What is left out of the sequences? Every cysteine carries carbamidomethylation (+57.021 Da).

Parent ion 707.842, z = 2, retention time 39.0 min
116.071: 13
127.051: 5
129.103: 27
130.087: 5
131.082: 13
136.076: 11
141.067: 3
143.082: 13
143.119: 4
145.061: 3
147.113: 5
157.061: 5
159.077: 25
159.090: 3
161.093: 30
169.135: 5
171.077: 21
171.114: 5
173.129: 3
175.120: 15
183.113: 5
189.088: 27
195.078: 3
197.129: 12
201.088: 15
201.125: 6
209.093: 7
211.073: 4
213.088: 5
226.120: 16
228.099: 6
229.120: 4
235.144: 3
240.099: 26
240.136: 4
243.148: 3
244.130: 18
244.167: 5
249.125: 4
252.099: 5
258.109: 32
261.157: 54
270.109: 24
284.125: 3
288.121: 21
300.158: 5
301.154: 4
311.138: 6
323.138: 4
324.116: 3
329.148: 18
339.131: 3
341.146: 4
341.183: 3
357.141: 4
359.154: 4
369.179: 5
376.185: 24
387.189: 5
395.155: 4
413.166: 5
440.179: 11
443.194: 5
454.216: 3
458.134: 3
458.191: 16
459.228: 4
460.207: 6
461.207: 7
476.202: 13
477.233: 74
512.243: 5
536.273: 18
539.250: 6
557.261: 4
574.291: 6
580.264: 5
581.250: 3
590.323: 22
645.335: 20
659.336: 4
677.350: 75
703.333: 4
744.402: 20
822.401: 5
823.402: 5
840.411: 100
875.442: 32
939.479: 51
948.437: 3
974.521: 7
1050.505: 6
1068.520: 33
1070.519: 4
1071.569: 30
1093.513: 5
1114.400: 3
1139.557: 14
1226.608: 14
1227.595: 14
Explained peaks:
ion	m/z
y1	147.113
y2	261.157
y3	376.185
y4	477.233
y5	590.323
y6	677.350
y7	840.411
y8	939.479
y9	1068.520
y10	1139.557
y11	1226.608
b2	189.088
b5	476.202
y1-H2O	129.103
y1-NH3	130.087
y2-H2O	243.148
y2-NH3	244.130
y3-NH3	359.154
y4-H2O	459.228
y4-NH3	460.207
y6-H2O	659.336
y7-H2O	822.401
y9-H2O	1050.505
b2-H2O	171.077
b3-H2O	258.109
b4-H2O	329.148
b5-H2O	458.191
b6-H2O	557.261
a2	161.093
internal SA-CO	131.082
internal SA-H2O	141.067
internal SA	159.077
internal SI-CO	173.129
internal SI-H2O	183.113
internal AE	201.088
internal SI	201.125
internal EV	229.120
internal SAE-H2O	270.109
internal SAE	288.121
internal AEV	300.158
internal SAEV	387.189
imm Y	136.076
Rank 1: TSSAEVYSITDNK
Assignment confidence: 99%
Mods: none
Chemical formula: C59H95N15O25
Calculated mass: 1413.6624 Da
Backbone bonds with an ion: 11 of 12
Protein: Kelch-like protein 40 (KLHL40, Q2TBA0)
Position in protein: 524-536
Stretches of unproven order: T1-S2

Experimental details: The sample is from Homo sapiens. The fragments were produced by HCD.